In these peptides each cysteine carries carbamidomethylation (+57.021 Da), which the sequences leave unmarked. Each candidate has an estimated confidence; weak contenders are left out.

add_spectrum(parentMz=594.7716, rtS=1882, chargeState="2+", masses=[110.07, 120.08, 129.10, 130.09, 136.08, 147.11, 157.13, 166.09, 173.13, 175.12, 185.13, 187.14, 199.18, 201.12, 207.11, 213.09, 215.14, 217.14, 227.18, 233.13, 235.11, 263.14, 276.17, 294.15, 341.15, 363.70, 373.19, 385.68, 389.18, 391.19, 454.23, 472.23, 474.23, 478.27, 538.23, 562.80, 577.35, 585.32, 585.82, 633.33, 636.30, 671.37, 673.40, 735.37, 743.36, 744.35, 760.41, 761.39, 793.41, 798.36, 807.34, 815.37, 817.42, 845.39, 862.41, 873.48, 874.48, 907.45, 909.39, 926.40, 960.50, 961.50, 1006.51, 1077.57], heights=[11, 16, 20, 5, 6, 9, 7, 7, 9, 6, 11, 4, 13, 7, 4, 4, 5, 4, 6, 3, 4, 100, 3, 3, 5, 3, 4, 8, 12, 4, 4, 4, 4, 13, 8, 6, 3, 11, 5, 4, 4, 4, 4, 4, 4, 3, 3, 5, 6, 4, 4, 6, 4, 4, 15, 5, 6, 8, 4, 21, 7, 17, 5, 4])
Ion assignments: 166.09 y1 +F, 263.14 y2 +P, 276.17 b2 +FK, 391.19 b3 +D, 538.23 b4 +M(ox), 798.36 b6 +PY, 926.40 b7 +Q, 373.19 b3-H2O, 474.23 b4-CH4SO, 862.41 b7-CH4SO, 909.39 b7-NH3, 389.18 internal PYQ, 120.08 immonium F, 136.08 immonium Y
Candidate: FKDM(ox)PYQPF
Chance of being right: 0.99
Formula: C57H77N11O15S
Calculated monoisotopic mass: 1187.5321 Da
Intensity explained: 41%
Bonds covered: 6 of 8
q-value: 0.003
Order not fixed by the main ion series: F1-K2, P5-Y6

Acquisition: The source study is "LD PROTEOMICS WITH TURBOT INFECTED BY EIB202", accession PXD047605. Sample source (organism): Scophthalmus maximus. Turbot were injected intraperitoneally with PBS, live Edwardsiella piscicida EIB202, or inactivated EIB202 to test how immune stimulation changes the liver lipid droplet proteome. Liver lipid droplets were isolated 48 hours after injection and analysed by label-free quantitative proteomics. Protease used: trypsin. Fragmentation: HCD; instrument: Q Exactive HF.